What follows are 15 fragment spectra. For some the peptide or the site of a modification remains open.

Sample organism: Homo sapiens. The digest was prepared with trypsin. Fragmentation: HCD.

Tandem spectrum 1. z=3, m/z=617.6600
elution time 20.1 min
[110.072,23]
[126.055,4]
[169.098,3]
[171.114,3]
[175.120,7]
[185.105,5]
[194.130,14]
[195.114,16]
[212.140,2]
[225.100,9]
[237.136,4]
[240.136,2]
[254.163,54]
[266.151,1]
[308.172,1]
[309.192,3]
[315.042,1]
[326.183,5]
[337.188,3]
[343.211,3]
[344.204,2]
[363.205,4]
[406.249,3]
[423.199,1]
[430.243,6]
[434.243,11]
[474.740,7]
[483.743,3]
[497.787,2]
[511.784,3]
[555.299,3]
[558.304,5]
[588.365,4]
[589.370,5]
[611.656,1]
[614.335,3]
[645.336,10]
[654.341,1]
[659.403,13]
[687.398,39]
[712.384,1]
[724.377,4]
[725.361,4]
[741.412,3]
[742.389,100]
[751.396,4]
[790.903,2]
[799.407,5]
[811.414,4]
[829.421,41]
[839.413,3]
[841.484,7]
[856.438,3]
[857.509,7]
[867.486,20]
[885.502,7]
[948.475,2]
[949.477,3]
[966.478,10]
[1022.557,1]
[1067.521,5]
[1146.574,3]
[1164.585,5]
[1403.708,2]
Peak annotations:
175.120 y1
343.211 y3
430.243 y4
558.304 y5
645.336 y6
742.389 y7
829.421 y8
966.478 y9
483.743 y9^2
1067.521 y10
1164.585 y11
1403.708 y14
799.407 y16^2
254.163 b2
687.398 b7
344.204 b7^2
885.502 b9
1022.557 b10
511.784 b10^2
555.299 b11^2
326.183 y3-NH3
724.377 y7-H2O
725.361 y7-NH3
811.414 y8-H2O
948.475 y9-H2O
474.740 y9-H2O^2
1146.574 y11-H2O
790.903 y16-NH3^2
237.136 b2-NH3
867.486 b9-H2O
434.243 b9-H2O^2
659.403 a7
857.509 a9
611.656 p-H2O^3
169.098 int PA
195.114 int PP
225.100 int HS
240.136 int PAA
266.151 int PPA
337.188 int PPAA
363.205 int PPPA
423.199 int PTHS
110.072 immonium H
949.477 y9-H2O iso1
Peptide call: PRPPPAAPTHSPSQSPAR
Probability correct: 99%
Molecular formula: C80H127N27O24; Backbone bonds with an ion: 12 of 17; Protein: Copine-5 (CPNE5, Q9HCH3); Location: 565-582

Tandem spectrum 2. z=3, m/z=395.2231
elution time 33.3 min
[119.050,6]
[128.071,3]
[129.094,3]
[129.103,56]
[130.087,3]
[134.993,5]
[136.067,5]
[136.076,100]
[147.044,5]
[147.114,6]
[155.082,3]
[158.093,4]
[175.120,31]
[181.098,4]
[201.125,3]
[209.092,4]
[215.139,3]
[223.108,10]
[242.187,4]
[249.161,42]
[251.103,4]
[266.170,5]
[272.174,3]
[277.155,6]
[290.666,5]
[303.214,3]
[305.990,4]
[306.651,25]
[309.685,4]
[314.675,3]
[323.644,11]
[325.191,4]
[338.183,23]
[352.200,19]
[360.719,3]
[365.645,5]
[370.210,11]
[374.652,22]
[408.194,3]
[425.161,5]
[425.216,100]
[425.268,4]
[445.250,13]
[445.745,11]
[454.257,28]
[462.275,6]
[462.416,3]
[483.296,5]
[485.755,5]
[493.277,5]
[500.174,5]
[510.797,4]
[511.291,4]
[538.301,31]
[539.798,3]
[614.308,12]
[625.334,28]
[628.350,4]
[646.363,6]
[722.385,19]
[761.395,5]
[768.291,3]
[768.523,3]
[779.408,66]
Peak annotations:
175.120 y1
338.183 y2
425.216 y3
538.301 y4
625.334 y5
722.385 y6
779.408 y7
454.257 y8^2
510.797 y9^2
277.155 b2
462.275 b4
646.363 b6
158.093 y1-NH3
408.194 y3-NH3
761.395 y7-H2O
445.745 y8-NH3^2
445.250 b4-NH3
628.350 b6-H2O
314.675 b6-H2O^2
249.161 a2
155.082 int GP
201.125 int SL
223.108 int SY-CO
242.187 int IK
251.103 int SY
370.210 int KGPS
136.076 immonium Y
Peptide call: YIKGPSLSYR
Probability correct: 99%
Molecular formula: C55H86N14O15; Backbone bonds with an ion: 9 of 9; Protein: PWWP domain-containing DNA repair factor 3A (PWWP3A, Q2TAK8); Location: 683-692

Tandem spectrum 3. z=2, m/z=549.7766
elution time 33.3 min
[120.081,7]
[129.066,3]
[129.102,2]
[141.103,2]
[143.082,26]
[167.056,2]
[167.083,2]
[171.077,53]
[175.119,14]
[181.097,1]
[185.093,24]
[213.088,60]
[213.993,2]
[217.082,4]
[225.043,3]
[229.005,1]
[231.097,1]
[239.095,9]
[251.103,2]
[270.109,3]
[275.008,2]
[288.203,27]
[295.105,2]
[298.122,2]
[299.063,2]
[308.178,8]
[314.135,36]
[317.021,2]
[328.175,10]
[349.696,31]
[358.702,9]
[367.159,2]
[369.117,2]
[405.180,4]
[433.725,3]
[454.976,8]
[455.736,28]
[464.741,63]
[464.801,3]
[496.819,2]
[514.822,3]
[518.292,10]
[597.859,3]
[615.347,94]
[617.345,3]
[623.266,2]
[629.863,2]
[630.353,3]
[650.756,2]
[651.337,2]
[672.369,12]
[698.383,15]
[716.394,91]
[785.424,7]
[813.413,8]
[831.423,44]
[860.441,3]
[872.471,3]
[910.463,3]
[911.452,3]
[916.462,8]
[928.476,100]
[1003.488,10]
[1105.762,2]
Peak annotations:
175.119 y1
288.203 y2
518.292 y4
615.347 y5
308.178 y5^2
716.394 y6
358.702 y6^2
831.423 y7
928.476 y8
464.741 y8^2
171.077 b1
698.383 y6-H2O
349.696 y6-H2O^2
813.413 y7-H2O
910.463 y8-H2O
911.452 y8-NH3
455.736 y8-H2O^2
251.103 b2-NH3
143.082 a1
185.093 int PD-CO
213.088 int PD
217.082 int DT
231.097 int TE
314.135 int PDT
Peptide call: (ac)-QPDTPTELR
Probability correct: 99%
Molecular formula: C46H75N13O18; Backbone bonds with an ion: 7 of 8; Protein: Maleylacetoacetate isomerase (GSTZ1, O43708); Location: 207-215

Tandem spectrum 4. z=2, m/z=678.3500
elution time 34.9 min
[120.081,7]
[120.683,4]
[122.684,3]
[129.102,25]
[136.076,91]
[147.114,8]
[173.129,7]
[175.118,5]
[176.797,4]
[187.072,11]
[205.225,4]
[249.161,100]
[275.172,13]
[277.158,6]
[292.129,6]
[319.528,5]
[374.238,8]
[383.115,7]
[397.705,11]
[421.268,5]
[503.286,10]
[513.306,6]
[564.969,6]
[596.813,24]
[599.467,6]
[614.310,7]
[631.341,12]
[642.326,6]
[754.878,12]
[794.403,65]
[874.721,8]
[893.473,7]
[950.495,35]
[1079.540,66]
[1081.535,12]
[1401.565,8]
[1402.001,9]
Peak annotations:
147.114 y1
275.172 y3
374.238 y4
503.286 y5
631.341 y6
794.403 y7
397.705 y7^2
893.473 y8
950.495 y9
1079.540 y10
596.813 y11^2
277.158 b2
129.102 y1-H2O
614.310 y6-NH3
249.161 a2
187.072 int Q(deam)G
292.129 int YQ
136.076 immonium Y
Peptide call: YLQ(deam)GVYQEVGAK
Probability correct: 99%
Molecular formula: C62H94N14O20; Backbone bonds with an ion: 10 of 11; Protein: PWWP domain-containing DNA repair factor 3A (PWWP3A, Q2TAK8); Location: 631-642

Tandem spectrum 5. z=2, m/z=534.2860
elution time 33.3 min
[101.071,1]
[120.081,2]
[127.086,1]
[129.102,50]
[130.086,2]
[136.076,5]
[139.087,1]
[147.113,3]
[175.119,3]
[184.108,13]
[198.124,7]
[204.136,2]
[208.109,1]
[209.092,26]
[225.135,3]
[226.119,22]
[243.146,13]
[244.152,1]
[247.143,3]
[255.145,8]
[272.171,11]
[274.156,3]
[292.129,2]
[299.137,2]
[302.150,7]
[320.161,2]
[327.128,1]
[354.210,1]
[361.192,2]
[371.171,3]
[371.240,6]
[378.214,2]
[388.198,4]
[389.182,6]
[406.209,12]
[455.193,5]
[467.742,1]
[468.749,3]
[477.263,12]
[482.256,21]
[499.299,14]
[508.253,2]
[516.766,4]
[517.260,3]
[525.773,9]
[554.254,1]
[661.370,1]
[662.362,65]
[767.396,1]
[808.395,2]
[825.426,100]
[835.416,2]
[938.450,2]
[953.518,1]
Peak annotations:
175.119 y1
272.171 y2
371.240 y3
499.299 y4
662.362 y5
825.426 y6
953.518 y7
477.263 y7^2
243.146 b2
406.209 b3
255.145 y2-NH3
354.210 y3-NH3
808.395 y6-NH3
468.749 y7-NH3^2
225.135 b2-H2O
226.119 b2-NH3
388.198 b3-H2O
389.182 b3-NH3
378.214 a3
525.773 p-NH3^2
292.129 int YQ
455.193 int YYQ
101.071 immonium Q
136.076 immonium Y
Peptide call: NKYYQVPR
Probability correct: 99%
Molecular formula: C49H74N14O13; Backbone bonds with an ion: 7 of 7; Protein: Guanylate-binding protein 2 (GBP2, P32456); Location: 443-450

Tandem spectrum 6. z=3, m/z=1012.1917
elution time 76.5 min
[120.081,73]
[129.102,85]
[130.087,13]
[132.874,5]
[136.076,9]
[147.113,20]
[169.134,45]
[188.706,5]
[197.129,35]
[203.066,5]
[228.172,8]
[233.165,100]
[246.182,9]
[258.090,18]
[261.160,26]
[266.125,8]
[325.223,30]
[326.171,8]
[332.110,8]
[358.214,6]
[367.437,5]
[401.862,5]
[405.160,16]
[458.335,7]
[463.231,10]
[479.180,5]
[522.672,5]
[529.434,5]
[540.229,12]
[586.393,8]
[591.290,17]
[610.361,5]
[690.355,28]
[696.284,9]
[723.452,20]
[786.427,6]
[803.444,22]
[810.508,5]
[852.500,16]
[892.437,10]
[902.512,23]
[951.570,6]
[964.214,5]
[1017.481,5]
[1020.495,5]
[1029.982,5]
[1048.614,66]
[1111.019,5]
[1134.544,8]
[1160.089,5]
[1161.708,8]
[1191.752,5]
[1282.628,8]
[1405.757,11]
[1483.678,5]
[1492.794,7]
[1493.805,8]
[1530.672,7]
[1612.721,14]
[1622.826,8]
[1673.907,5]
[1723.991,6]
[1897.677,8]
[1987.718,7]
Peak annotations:
147.113 y1
246.182 y2
458.335 y4
586.393 y5
723.452 y6
852.500 y7
951.570 y8
1048.614 y9
1161.708 y10
1405.757 y12
1492.794 y13
261.160 b2
358.214 b3
129.102 y1-H2O
130.087 y1-NH3
228.172 y2-H2O
1622.826 y14-NH3
233.165 a2
169.134 int PV-CO
197.129 int PV
203.066 int SD
258.090 int PC(cam)
266.125 int HQ
325.223 int PVK
326.171 int PVE
332.110 int SDE
405.160 int PC(cam)F
463.231 int PVEH
479.180 int FSDE
591.290 int PVEHQ
690.355 int PVEHQV
696.284 int PC(cam)FYQ
120.081 immonium F
136.076 immonium Y
1493.805 y13 iso1
Peptide call: FIPVKPC(cam)FYQNFSDEIPVEHQVLVK with an M+1 precursor
Probability correct: 90%
Molecular formula: C143H213N33O38S; Backbone bonds with an ion: 13 of 24; Protein: Secretory carrier-associated membrane protein 4 (SCAMP4, Q969E2); Location: 14-38

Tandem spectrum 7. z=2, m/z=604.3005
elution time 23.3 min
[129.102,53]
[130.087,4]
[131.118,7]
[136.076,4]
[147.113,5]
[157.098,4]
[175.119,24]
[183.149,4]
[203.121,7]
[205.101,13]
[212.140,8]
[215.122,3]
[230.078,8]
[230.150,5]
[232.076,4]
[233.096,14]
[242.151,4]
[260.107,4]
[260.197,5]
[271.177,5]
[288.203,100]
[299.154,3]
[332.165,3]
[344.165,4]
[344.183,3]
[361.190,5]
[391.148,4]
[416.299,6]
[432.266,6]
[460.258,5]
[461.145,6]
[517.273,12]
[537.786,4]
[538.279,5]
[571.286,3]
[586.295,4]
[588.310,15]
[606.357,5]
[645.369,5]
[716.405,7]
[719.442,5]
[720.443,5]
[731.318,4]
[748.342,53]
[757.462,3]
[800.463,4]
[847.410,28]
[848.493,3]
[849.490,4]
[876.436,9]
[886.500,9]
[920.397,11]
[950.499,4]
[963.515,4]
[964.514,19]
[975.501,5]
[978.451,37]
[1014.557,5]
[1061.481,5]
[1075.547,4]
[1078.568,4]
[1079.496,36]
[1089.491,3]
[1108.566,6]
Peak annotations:
175.119 y1
288.203 y2
517.273 y5
588.310 y6
847.410 y8
978.451 y9
1079.496 y10
230.150 b2
361.190 b3
460.258 b4
748.342 b7
920.397 b9
271.177 y2-NH3
571.286 y6-NH3
1061.481 y10-H2O
212.140 b2-H2O
344.165 b3-NH3
731.318 b7-NH3
432.266 a4
205.101 int TM-CO
230.078 int GGD
232.076 int C(cam)A
233.096 int TM
260.107 int VC(cam)
332.165 int TMV
391.148 int MVC(cam)
Peptide call: KTMVC(cam)AGGDIR
Probability correct: 99%
Molecular formula: C48H86N16O16S2; Backbone bonds with an ion: 9 of 10; Protein: Chymotrypsin-like elastase family member 3B (CELA3B, P08861); Location: 200-210

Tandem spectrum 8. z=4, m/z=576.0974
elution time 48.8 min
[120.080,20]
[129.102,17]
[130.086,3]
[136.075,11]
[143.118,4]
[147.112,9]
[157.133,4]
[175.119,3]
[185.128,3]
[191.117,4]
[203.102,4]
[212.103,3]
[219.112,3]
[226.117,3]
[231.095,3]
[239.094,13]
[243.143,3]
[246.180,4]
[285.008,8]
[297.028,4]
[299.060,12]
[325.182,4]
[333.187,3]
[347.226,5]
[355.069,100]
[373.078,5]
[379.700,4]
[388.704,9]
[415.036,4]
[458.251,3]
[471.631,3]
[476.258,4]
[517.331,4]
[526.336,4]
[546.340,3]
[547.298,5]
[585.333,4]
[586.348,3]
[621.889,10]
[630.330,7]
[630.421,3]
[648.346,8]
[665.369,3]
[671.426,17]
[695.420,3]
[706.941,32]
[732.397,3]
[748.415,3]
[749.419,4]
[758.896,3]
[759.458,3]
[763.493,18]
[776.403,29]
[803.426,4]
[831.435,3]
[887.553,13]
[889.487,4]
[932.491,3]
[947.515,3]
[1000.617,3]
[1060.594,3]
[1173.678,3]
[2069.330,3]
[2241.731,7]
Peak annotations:
147.112 y1
246.180 y2
347.226 y3
517.331 y5
630.421 y6
759.458 y7
887.553 y8
621.889 y11^2
671.426 y12^2
706.941 y13^2
471.631 y13^3
763.493 y14^2
219.112 b2
476.258 b4
547.298 b5
648.346 b6
776.403 b7
388.704 b7^2
889.487 b8
129.102 y1-H2O
130.086 y1-NH3
458.251 b4-H2O
630.330 b6-H2O
379.700 b7-H2O^2
191.117 a2
157.133 int LA-CO
185.128 int LA
243.143 int NK
120.080 immonium F
Peptide call: AFRTATQLAVNKIKEIAVTVK
Probability correct: 99%
Molecular formula: C104H181N29O29; Backbone bonds with an ion: 15 of 20; Protein: T-complex protein 1 subunit eta (CCT7, Q99832); Location: 124-144

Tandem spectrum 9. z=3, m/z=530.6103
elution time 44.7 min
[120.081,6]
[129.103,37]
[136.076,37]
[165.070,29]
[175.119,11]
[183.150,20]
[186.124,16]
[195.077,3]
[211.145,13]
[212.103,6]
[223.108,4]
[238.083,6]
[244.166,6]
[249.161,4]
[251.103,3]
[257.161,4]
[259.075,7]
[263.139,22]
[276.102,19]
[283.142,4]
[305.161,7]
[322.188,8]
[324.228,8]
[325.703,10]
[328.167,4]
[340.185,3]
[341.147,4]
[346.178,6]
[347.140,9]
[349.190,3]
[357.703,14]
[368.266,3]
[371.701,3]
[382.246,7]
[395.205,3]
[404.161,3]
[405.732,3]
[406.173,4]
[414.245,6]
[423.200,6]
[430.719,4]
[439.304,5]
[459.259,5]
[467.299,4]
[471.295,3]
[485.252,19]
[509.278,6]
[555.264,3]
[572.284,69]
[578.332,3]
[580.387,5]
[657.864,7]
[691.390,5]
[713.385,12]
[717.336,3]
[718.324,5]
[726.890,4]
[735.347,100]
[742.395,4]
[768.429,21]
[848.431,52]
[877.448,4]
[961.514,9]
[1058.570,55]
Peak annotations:
175.119 y1
322.188 y2
485.252 y3
572.284 y4
735.347 y5
848.431 y6
961.514 y7
1058.570 y8
657.864 y11^2
276.102 b2
347.140 b3
404.161 b4
742.395 b7
371.701 b7^2
305.161 y2-NH3
717.336 y5-H2O
718.324 y5-NH3
713.385 y12-NH3^2
212.103 b2-CH4SO
259.075 b2-NH3
283.142 b3-CH4SO
509.278 p-CH4SO^3
183.150 int PI-CO
186.124 int GK
211.145 int PI
223.108 int YS-CO
251.103 int YS
257.161 int AGK
324.228 int PIL
120.081 immonium F
136.076 immonium Y
Peptide call: M(ox)QAGKPILYSYFR
Probability correct: 99%
Molecular formula: C74H112N18O19S; Backbone bonds with an ion: 11 of 12; Protein: Maleylacetoacetate isomerase (GSTZ1, O43708); Location: 1-13

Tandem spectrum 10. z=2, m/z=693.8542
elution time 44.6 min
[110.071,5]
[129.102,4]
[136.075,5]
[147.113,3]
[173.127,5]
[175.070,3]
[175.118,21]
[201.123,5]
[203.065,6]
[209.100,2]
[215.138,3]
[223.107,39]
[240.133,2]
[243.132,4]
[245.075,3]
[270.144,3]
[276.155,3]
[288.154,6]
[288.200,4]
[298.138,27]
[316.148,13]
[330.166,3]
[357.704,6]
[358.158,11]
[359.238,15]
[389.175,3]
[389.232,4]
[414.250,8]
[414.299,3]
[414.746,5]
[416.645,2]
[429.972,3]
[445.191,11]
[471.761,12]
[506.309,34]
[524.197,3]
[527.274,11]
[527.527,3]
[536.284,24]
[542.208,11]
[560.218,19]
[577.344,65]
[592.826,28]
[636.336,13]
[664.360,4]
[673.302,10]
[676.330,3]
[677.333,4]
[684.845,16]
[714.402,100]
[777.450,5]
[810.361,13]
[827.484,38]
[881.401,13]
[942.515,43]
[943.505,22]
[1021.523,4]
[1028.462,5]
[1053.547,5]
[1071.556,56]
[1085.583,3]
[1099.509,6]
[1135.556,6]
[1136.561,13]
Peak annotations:
175.118 y1
288.200 y2
359.238 y3
506.309 y4
577.344 y5
714.402 y6
357.704 y6^2
827.484 y7
414.250 y7^2
942.515 y8
471.761 y8^2
1071.556 y9
536.284 y9^2
592.826 y10^2
636.336 y11^2
203.065 b2
316.148 b3
445.191 b4
560.218 b5
673.302 b6
810.361 b7
881.401 b8
1028.462 b9
1099.509 b10
1053.547 y9-H2O
527.274 y9-H2O^2
298.138 b3-H2O
542.208 b5-H2O
175.070 a2
288.154 a3
684.845 p-H2O^2
173.127 int SI-CO
201.123 int SI
215.138 int IE-CO
243.132 int IE
245.075 int ED
330.166 int SIE
358.158 int IED
110.071 immonium H
Peptide call: N(deam)SIEDIHAFAIR
Probability correct: 99%
Molecular formula: C61H95N17O20; Backbone bonds with an ion: 11 of 11; Protein: Protein FAM114A2 (FAM114A2, Q9NRY5); Location: 369-380

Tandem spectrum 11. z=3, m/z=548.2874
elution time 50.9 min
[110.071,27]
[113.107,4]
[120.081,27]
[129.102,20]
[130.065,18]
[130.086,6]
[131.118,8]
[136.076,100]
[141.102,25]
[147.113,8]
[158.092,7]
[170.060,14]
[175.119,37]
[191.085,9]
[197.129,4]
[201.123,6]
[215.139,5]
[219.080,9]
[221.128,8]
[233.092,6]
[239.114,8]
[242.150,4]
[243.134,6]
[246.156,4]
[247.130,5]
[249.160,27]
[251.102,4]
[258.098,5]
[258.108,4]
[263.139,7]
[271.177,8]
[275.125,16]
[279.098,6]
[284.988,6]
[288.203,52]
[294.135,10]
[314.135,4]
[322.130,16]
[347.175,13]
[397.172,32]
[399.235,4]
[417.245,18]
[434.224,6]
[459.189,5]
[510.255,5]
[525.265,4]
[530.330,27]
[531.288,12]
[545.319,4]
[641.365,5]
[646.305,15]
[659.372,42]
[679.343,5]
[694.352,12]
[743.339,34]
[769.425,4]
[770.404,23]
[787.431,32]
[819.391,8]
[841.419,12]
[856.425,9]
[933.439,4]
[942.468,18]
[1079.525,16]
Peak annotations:
175.119 y1
288.203 y2
417.245 y3
530.330 y4
659.372 y5
787.431 y6
219.080 b2
347.175 b3
743.339 b7
856.425 b8
158.092 y1-NH3
271.177 y2-NH3
399.235 y3-H2O
641.365 y5-H2O
769.425 y6-H2O
770.404 y6-NH3
679.343 b7-CH4SO
191.085 a2
397.172 int PPSD
510.255 int PPSDI
Peptide call: M(ox)AKPPSDIQEIELR
Probability correct: 99%
Molecular formula: C70H119N19O24S; Backbone bonds with an ion: 9 of 13; Protein: Nesprin-2 (SYNE2, Q8WXH0); Location: 6579-6592

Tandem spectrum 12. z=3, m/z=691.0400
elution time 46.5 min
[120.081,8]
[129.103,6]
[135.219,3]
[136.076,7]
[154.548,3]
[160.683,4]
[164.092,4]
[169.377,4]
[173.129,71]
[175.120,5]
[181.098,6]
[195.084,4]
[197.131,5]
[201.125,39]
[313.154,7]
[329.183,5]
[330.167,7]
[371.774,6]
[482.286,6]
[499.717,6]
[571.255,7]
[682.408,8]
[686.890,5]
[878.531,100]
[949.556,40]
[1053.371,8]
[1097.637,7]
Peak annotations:
175.120 y1
482.286 y4
682.408 y6
878.531 y8
949.556 y9
201.125 b2
330.167 b3
173.129 a2
197.131 int PV
313.154 int PTN
120.081 immonium F
136.076 immonium Y
Peptide call: TVQ(deam)LYGPTNFAPVVTHVAR
Probability correct: 50%
Other candidates: TVQLYGPTN(deam)FAPVVTHVAR (40%)
Localization is not certain.
Protein: Copine-5 (CPNE5, Q9HCH3); Location: 425-443

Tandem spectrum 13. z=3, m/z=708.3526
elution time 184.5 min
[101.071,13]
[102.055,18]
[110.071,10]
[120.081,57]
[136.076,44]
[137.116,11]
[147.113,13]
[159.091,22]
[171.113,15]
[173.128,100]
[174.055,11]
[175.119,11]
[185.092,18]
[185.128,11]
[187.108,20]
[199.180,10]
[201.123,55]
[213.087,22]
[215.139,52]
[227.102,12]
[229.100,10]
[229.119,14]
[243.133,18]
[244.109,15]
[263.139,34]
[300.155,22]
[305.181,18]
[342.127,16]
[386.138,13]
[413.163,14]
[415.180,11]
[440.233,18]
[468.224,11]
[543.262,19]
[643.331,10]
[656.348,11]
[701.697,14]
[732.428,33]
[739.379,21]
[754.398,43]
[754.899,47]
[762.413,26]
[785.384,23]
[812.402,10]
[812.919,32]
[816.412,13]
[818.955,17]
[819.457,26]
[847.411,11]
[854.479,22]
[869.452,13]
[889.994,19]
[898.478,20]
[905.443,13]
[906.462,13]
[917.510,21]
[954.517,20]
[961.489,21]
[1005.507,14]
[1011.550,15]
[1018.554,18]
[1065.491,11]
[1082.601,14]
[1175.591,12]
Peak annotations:
175.119 y1
543.262 y5
656.348 y6
785.384 y7
898.478 y8
1011.550 y9
1082.601 y10
754.899 y14^2
812.402 y15^2
905.443 y17^2
201.123 b2
173.128 a2
300.155 int LDA
342.127 int DPE
415.180 int LDAD
102.055 immonium E
110.071 immonium H
Peptide call: SILDADPEAQ(deam)ALLEISGHSR
Probability correct: 75%
Other candidates: SILDADPEAQALLEISGHSR with an M+1 precursor (15%)
A deamidated peptide is hard to tell from a heavier isotope of the unmodified one.
Protein: MTOR-associated protein MEAK7 (MEAK7, Q6P9B6); Location: 425-444

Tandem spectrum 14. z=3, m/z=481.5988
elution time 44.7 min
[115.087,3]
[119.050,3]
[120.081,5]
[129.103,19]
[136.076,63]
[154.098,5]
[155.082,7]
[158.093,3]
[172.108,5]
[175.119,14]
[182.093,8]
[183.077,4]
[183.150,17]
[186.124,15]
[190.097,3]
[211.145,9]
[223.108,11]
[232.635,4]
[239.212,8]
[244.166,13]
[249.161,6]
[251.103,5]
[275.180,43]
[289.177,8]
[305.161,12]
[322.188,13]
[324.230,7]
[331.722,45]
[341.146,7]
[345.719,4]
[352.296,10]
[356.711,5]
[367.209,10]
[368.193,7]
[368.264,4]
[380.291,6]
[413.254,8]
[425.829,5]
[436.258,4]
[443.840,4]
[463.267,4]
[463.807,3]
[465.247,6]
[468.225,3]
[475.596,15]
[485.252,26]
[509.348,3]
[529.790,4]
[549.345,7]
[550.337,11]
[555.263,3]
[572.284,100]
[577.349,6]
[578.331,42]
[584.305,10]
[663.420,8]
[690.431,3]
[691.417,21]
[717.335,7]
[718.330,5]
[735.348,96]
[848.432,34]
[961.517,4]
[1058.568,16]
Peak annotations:
175.119 y1
322.188 y2
485.252 y3
572.284 y4
735.348 y5
848.432 y6
961.517 y7
1058.568 y8
529.790 y8^2
436.258 b8^2
158.093 y1-NH3
305.161 y2-NH3
468.225 y3-NH3
555.263 y4-NH3
717.335 y5-H2O
182.093 b2-H2O
183.077 b2-NH3
367.209 b4-H2O
368.193 b4-NH3
465.247 b5-NH3
232.635 b5-H2O^2
577.349 b6-H2O
578.331 b6-NH3
289.177 b6-H2O^2
690.431 b7-H2O
691.417 b7-NH3
345.719 b7-H2O^2
172.108 a2
475.596 p-H2O^3
183.150 int PI-CO
186.124 int GK
211.145 int PI
223.108 int YS-CO
251.103 int YS
324.230 int PIL
120.081 immonium F
136.076 immonium Y
Peptide call: QAGKPILYSYFR
Probability correct: 99%
Molecular formula: C69H103N17O17; Backbone bonds with an ion: 8 of 11; Protein: Maleylacetoacetate isomerase (GSTZ1, O43708); Location: 2-13

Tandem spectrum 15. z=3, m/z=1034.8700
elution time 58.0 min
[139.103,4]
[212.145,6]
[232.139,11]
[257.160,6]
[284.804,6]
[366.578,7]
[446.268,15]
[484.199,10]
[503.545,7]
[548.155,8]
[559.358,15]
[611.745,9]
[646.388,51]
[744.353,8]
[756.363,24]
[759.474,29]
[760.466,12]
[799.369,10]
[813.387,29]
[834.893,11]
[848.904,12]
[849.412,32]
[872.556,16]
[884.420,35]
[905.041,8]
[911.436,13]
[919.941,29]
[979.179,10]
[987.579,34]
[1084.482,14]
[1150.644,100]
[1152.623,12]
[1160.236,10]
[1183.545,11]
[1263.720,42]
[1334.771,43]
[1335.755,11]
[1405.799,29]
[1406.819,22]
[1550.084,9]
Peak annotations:
232.139 y2
446.268 y4
559.358 y5
646.388 y6
759.474 y7
872.556 y8
987.579 y9
1150.644 y10
1263.720 y11
1334.771 y12
1405.799 y13
1084.482 b9
1183.545 b10
756.363 b13^2
813.387 b14^2
848.904 b15^2
884.420 b16^2
919.941 b17^2
911.436 b17-NH3^2
484.199 int PEQE
849.412 b15^2 iso1
Peptide call: VPEQEEDRTVSLQNAAAIYDLLSITLGR with an M+1 precursor
Probability correct: 90%
Molecular formula: C134H221N37O47; Backbone bonds with an ion: 15 of 27; Protein: Tetratricopeptide repeat protein 7A (TTC7A, Q9ULT0); Location: 365-392